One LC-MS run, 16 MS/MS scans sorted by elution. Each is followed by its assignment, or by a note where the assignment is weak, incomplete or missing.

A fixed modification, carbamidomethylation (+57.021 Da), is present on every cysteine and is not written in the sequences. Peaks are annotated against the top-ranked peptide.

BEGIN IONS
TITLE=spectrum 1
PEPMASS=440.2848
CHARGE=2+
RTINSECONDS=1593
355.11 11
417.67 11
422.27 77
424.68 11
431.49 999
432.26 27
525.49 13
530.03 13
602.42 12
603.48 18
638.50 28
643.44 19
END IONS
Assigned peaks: -
Match: unassigned

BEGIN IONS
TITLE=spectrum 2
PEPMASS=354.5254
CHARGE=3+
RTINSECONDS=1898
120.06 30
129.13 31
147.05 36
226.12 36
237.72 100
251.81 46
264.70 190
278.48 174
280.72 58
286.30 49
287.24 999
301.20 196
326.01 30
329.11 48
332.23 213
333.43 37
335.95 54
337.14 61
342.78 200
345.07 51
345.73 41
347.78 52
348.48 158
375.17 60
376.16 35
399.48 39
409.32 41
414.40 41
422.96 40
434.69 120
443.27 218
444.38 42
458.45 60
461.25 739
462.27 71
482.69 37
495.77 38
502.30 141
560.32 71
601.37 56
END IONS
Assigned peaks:
m/z 120.06: immonium F
m/z 129.13: y1-H2O
m/z 147.05: y1
m/z 226.12: b2
m/z 251.81: b4++
m/z 280.72: y5++
m/z 301.20: b5++
m/z 332.23: y3
m/z 348.48: parent-H2O+++
m/z 443.27: y4-H2O
m/z 444.38: y4-H2O 13C
m/z 458.45: b8++
m/z 461.25: y4
m/z 462.27: y4 13C
m/z 502.30: b4
m/z 560.32: y5
m/z 601.37: b5
Match: (+26)-AKEFVENAK
How sure: 0.80
Other candidates: another sequence or form - 0.20

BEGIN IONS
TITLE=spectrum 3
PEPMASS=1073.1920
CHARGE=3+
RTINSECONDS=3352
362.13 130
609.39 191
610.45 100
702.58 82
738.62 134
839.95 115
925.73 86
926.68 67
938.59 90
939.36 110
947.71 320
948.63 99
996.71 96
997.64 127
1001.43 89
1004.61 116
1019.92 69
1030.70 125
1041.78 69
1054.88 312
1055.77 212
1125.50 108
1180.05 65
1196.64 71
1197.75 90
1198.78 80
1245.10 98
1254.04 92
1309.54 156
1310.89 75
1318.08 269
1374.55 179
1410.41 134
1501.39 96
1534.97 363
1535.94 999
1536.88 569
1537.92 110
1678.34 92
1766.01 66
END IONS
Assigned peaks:
m/z 702.58: y6
m/z 839.95: y15++
m/z 1001.43: y18-H2O++ or y28-NH3+++
m/z 1030.70: y9
m/z 1125.50: y21++
m/z 1245.10: y23-H2O++
m/z 1254.04: y23++
m/z 1309.54: y24-H2O++ or y24-NH3++
m/z 1318.08: y24++
m/z 1374.55: y25++
m/z 1410.41: y26++
m/z 1535.94: b29++
Match: AQQAAIKEEASANNLSDTSQ(deam)EAQEVQEAKK
How sure: 0.35
Other candidates: AQQAAIKEEASANNLSDTSQEAQEVQEAKK as its M+1 isotope - 0.10; AQQAAIKEEASANN(deam)LSDTSQEAQEVQEAKK - 0.10; AQQAAIKEEASAN(deam)NLSDTSQEAQEVQEAKK - 0.10; another sequence or form - 0.35

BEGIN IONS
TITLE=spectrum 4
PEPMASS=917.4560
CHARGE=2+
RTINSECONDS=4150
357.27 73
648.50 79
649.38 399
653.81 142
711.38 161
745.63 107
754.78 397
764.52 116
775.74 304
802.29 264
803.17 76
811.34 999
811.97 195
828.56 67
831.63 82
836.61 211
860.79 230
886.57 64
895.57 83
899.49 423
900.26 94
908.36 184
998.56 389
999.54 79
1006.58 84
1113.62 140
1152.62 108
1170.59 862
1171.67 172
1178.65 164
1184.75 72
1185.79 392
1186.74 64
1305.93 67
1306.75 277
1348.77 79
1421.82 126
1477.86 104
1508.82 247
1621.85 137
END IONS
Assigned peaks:
m/z 357.27: y3
m/z 649.38: y5
m/z 653.81: y11++
m/z 711.38: y12++
m/z 754.78: y13++
m/z 764.52: y6
m/z 811.34: y14++
m/z 831.63: b15-H2O++
m/z 836.61: b8
m/z 908.36: parent-H2O++
m/z 998.56: y8
m/z 999.54: y8 13C
m/z 1113.62: y9
m/z 1152.62: y10-H2O
m/z 1170.59: y10
m/z 1171.67: y10 13C
m/z 1185.79: b11
m/z 1186.74: b11 13C
m/z 1306.75: y11
m/z 1348.77: b12
m/z 1421.82: y12
m/z 1477.86: b13
m/z 1508.82: y13
m/z 1621.85: y14
Match: IVISDK(+8)GDSFDYETTK(+8)
How sure: 0.99
Modified residues: a heavy SILAC label on K6 and a heavy SILAC label on K16 | Molecular formula: C68[13C]12H124N14[15N]4O30 | Error: -2.2 ppm | Share of listed intensity explained: 71% | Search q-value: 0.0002 | Order taken from the database: I1-V2, S9-F10, T14-K16

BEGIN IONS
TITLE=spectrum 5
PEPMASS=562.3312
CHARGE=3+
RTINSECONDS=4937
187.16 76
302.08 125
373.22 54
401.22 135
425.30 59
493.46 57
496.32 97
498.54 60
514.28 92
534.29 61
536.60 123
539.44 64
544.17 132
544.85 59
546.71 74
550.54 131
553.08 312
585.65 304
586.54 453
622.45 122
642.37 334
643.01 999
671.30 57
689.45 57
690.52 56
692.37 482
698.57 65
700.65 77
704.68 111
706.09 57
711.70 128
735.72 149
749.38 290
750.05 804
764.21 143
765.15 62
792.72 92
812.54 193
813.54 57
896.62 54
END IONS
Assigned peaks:
m/z 187.16: b2
m/z 302.08: b3
m/z 373.22: a4
m/z 401.22: b4
m/z 493.46: y10++
m/z 496.32: b5-H2O
m/z 514.28: b5
m/z 586.54: y12++
m/z 622.45: y6
m/z 643.01: y13++
m/z 692.37: y14++
m/z 750.05: y15++
m/z 896.62: y9-H2O
Match: DADVIVSAVGK(+8)PGLVTK(+8)
How sure: 0.90
Modified residues: a heavy SILAC label on K11 and a heavy SILAC label on K17 | Molecular formula: C62[13C]12H129N15[15N]4O24 | Error: -1.4 ppm | Share of listed intensity explained: 52% | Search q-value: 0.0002 | Order taken from the database: D1-A2, V6-S7, A8-K11, P12-K17

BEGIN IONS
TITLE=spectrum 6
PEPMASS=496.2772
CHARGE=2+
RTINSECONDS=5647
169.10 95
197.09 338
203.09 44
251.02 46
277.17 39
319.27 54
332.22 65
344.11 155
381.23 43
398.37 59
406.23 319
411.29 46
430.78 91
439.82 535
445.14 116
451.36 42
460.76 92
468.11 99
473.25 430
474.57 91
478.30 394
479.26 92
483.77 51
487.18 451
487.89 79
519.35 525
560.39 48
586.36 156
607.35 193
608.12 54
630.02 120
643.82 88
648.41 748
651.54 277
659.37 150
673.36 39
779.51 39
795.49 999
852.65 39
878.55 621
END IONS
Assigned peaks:
m/z 169.10: a2
m/z 197.09: b2
m/z 319.27: y3
m/z 344.11: b3
m/z 398.37: y7++
m/z 406.23: y4
m/z 473.25: b4
m/z 487.18: parent-H2O++
m/z 519.35: y5
m/z 586.36: b5
m/z 648.41: y6
m/z 673.36: b6
m/z 795.49: y7
Match: (+26)-LGFELSTAK
How sure: 0.55
Other candidates: another sequence or form - 0.45

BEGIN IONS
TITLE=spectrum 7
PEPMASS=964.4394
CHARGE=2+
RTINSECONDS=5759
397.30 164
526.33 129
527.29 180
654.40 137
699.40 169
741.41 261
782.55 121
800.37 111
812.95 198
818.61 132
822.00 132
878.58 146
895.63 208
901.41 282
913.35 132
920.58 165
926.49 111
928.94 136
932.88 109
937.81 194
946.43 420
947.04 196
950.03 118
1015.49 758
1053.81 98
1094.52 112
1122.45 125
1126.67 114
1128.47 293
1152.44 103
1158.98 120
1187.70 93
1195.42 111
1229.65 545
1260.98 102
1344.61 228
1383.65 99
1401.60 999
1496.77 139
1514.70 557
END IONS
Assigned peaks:
m/z 397.30: y3
m/z 526.33: y4
m/z 527.29: b5
m/z 654.40: y6
m/z 699.40: b7
m/z 741.41: y7
m/z 782.55: b8-H2O
m/z 800.37: b8
m/z 812.95: y15-H2O++
m/z 822.00: y15++
m/z 878.58: y16++
m/z 901.41: y8
m/z 1015.49: y9
m/z 1128.47: y10
m/z 1187.70: b11
m/z 1229.65: y11
m/z 1344.61: y12
m/z 1383.65: y13-H2O
m/z 1401.60: y13
m/z 1496.77: y14-H2O
m/z 1514.70: y14
Match: N(deam)GLQLGDTLNCSGAESYK
How sure: 0.99
Modified residues: deamidation on N1 | Molecular formula: C79H126N22O32S | Error: +0.7 ppm | Share of listed intensity explained: 67% | Order taken from the database: N1-G2, G13-A14, S16-K18

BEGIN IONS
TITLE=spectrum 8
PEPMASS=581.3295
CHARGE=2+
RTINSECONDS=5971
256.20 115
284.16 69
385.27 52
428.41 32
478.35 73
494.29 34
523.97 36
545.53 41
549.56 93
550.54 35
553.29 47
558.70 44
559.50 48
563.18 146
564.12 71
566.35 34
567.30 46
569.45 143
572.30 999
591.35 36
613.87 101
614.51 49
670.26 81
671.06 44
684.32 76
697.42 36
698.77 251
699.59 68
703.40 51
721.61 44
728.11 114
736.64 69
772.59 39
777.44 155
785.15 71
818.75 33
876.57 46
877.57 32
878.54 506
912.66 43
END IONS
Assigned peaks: -
Match: unassigned

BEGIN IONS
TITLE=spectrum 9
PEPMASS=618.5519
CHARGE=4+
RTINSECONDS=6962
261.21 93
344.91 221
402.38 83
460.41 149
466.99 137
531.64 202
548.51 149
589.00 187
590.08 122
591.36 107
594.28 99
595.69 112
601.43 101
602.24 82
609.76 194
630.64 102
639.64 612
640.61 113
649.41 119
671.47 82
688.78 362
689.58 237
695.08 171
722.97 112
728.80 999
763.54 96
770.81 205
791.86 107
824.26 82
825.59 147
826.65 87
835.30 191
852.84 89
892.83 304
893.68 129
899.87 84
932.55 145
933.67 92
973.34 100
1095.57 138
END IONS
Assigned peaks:
m/z 261.21: a2
m/z 344.91: y6++
m/z 402.38: b6++
m/z 460.41: y4
m/z 466.99: b7++
m/z 531.64: y9++
m/z 548.51: b8++
m/z 589.00: y10++
m/z 591.36: y5
m/z 595.69: b14+++
m/z 639.64: y11++
m/z 649.41: y16+++
m/z 671.47: y6-NH3 or b16+++
m/z 688.78: y12++
m/z 695.08: y17+++
m/z 728.80: y18+++ or b18+++
m/z 770.81: y13++
m/z 824.26: b13++
m/z 825.59: y7
m/z 826.65: y7 13C
m/z 835.30: y14++
m/z 892.83: b14++
m/z 899.87: y15++
m/z 932.55: b7
m/z 933.67: b7 13C
m/z 973.34: y16++
m/z 1095.57: b8
Match: (+26)-VYTHFEEYVTDHVHPMTALR
How sure: 0.80
Other candidates: another sequence or form - 0.20

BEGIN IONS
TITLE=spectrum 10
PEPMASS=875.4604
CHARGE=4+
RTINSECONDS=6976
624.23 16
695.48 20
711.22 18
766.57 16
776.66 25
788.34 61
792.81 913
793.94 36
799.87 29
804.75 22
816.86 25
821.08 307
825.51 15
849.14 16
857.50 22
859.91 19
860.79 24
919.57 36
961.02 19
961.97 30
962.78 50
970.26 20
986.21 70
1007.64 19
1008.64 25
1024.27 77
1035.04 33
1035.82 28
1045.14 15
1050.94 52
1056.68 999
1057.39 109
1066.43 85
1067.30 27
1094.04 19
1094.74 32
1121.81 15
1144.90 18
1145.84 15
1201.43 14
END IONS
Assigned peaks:
m/z 695.48: y6
m/z 1056.68: y30+++
m/z 1057.39: y21-H2O++
m/z 1066.43: y21++
Match: FALPNAEVM(ox)IHQPLGGAQGQATEIEIAANHILK as its M+1 isotope
How sure: 0.85
Other candidates: another sequence or form - 0.15
Modified residues: oxidation on M9 | Molecular formula: C155H249N43O47S | Share of listed intensity explained: 36% | Order taken from the database: F1-L3, P4-Q12, P13-A27, A28-K33

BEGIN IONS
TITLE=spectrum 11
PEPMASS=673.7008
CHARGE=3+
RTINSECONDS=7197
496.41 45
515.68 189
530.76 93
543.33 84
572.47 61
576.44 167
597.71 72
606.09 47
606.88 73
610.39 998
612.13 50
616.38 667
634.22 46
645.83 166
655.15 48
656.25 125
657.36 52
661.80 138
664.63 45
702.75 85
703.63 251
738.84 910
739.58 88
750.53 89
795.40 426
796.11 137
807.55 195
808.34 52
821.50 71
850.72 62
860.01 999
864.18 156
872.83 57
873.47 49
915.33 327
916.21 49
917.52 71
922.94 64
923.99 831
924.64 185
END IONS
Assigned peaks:
m/z 496.41: y4
m/z 515.68: y9++
m/z 530.76: y14+++
m/z 543.33: b5
m/z 572.47: y10++
m/z 606.88: b11++
m/z 616.38: y16+++
m/z 645.83: y11++
m/z 703.63: y12++
m/z 738.84: y13++
m/z 795.40: y14++
m/z 807.55: y7
m/z 860.01: y15++
m/z 923.99: y16++
Match: TAQELADFLGR(+10)PVDEIVK(+8)
How sure: 0.99
Modified residues: a heavy SILAC label on R11 and a heavy SILAC label on K18 | Molecular formula: C77[13C]12H145N17[15N]6O29 | Error: +0.1 ppm | Share of listed intensity explained: 60% | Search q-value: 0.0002 | Order taken from the database: T1-A2, G10-R11, P12-D14, E15-K18

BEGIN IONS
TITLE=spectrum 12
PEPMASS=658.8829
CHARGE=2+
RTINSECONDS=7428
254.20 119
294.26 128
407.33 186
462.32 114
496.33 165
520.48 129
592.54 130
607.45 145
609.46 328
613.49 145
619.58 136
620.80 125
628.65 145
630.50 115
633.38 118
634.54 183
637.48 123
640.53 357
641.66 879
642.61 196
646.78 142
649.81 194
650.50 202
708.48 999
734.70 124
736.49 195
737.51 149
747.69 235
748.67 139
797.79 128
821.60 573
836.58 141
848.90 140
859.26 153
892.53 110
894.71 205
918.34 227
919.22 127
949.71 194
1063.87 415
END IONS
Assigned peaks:
m/z 254.20: b2
m/z 294.26: y2
m/z 407.33: y3
m/z 496.33: b4
m/z 520.48: y4
m/z 607.45: y5
m/z 609.46: b5
m/z 649.81: parent-H2O++
m/z 708.48: y6
m/z 821.60: y7
m/z 892.53: b8-H2O
m/z 949.71: y8
m/z 1063.87: y9
Match: (+26)-LNNQITSIIFK
How sure: 0.75
Other candidates: another sequence or form - 0.25

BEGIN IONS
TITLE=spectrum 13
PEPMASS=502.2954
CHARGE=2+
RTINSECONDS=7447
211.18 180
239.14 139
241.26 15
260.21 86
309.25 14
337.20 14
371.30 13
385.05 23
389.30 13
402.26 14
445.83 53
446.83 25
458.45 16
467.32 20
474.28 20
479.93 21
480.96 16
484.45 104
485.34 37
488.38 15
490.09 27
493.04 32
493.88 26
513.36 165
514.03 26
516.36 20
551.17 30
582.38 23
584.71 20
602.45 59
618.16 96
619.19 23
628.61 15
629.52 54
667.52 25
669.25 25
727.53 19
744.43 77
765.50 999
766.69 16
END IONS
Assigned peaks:
m/z 211.18: a2
m/z 239.14: b2
m/z 260.21: y2
m/z 516.36: b4
m/z 602.45: y5
m/z 629.52: b5
m/z 744.43: b6
m/z 765.50: y6
m/z 766.69: y6 13C
Match: (+26)-LVYNIDLK
How sure: 0.75
Other candidates: another sequence or form - 0.25

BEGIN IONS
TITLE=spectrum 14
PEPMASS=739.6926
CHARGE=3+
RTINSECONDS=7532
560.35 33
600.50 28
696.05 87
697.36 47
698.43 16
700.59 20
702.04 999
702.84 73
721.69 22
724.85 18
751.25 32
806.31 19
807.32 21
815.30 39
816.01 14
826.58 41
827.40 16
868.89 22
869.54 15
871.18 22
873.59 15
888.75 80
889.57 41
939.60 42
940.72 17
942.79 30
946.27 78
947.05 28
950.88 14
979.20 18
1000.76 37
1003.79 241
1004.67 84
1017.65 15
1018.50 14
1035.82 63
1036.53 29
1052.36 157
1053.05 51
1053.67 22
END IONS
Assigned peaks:
m/z 560.35: y5
m/z 600.50: y10++
m/z 696.05: y18-H2O+++ or b12++
m/z 697.36: y6
m/z 698.43: y6 13C
m/z 702.04: y18+++
m/z 751.25: y13++
m/z 826.58: y7
m/z 827.40: y7 13C
m/z 939.60: y8
m/z 940.72: y8 13C
m/z 1003.79: y17++
m/z 1052.36: y18++ or y9
Match: LPDDFQ(deam)TAEFLLEHGQLDK
How sure: 0.55
Other candidates: LPDDFQTAEFLLEHGQ(deam)LDK - 0.20; another sequence or form - 0.25
Too few site-determining ions to place the modification firmly.

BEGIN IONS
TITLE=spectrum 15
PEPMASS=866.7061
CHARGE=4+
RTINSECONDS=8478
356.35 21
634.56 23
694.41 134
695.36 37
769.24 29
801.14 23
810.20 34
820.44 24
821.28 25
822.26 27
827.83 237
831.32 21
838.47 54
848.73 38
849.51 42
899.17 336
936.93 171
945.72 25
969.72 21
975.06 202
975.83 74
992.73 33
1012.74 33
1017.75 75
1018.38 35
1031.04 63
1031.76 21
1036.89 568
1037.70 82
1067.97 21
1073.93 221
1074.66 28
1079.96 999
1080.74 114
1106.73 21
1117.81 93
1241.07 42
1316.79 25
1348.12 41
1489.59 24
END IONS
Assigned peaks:
m/z 356.35: b3
m/z 769.24: b7
m/z 820.44: y8
m/z 827.83: y23+++
m/z 899.17: y25+++
m/z 936.93: y26+++
m/z 975.06: y27+++
m/z 1036.89: y29+++
m/z 1073.93: y30-H2O+++ or y30-NH3+++
m/z 1079.96: y30+++
Match: ILEGQDITLPELGRELENITGHTIADSTGEIK as its M+1 isotope
How sure: 0.85
Other candidates: another sequence or form - 0.15
Modified residues: none | Molecular formula: C149H248N40O54 | Share of listed intensity explained: 68% | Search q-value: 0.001 | Order taken from the database: G4-Q5, T8-L9, P10-I24, A25-K32

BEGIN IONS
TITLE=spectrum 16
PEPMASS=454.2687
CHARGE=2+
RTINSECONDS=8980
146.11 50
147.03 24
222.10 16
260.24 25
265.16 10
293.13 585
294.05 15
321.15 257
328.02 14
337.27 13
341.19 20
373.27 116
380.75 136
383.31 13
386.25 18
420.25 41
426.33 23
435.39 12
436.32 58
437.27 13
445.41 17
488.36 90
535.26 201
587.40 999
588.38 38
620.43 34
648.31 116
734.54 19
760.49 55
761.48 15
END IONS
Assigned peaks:
m/z 146.11: a1
m/z 260.24: y2
m/z 293.13: a2
m/z 321.15: b2
m/z 373.27: y3
m/z 420.25: b3
m/z 488.36: y4
m/z 535.26: b4
m/z 587.40: y5
m/z 588.38: y5 13C
m/z 620.43: a5
m/z 648.31: b5
Match: (+26)-FFVDIIK
How sure: 0.65
Other candidates: another sequence or form - 0.35

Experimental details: The sample was sourced from Staphylococcus aureus subsp. aureus str. Newman. The enzyme used for digestion was trypsin. Fragmentation by CID. Fragment m/z values are accurate only to about 0.5.